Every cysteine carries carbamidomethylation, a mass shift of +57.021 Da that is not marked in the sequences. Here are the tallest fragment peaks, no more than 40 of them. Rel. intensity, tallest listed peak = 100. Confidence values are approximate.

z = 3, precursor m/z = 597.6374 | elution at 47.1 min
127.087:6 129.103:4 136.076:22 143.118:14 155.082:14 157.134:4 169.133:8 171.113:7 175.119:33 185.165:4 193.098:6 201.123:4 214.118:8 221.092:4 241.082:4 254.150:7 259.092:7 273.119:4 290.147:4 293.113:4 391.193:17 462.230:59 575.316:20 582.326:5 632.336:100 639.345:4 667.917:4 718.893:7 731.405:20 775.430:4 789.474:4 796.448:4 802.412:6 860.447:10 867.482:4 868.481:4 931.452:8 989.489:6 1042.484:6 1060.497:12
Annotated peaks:
m/z 127.087: a2+
m/z 136.076: imm Y
m/z 143.118: int GL-CO
m/z 155.082: b2+
m/z 171.113: int GL
m/z 175.119: y1+
m/z 193.098: int GY-CO
m/z 221.092: int GY
m/z 241.082: int EE-H2O
m/z 254.150: b3+
m/z 259.092: int EE
m/z 273.119: y2-NH3+
m/z 290.147: y2+
m/z 293.113: int YE
m/z 391.193: y3+
m/z 462.230: y4+
m/z 575.316: y5+
m/z 582.326: b7+
m/z 632.336: y6+
m/z 639.345: b8+
m/z 731.405: y7+
m/z 802.412: b9+
m/z 860.447: y8+
m/z 931.452: b10+
m/z 989.489: y9+
m/z 1042.484: b11-H2O+
m/z 1060.497: b11+
Top candidate: GPVSAGLGYEEVGIATDR - 99%
Modifications: none | Monoisotopic mass: 1789.8846 Da | Precursor error: +3.2 ppm | Cleavages seen: 13 of 17 | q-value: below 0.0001 | Taxon: Frankia alni

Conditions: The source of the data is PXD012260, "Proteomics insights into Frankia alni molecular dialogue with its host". In terms of species, the sample is from Frankia alni ACN14a. Conditions of this sample: strain: ACN14a. Digestion: trypsin. Measured on Q Exactive.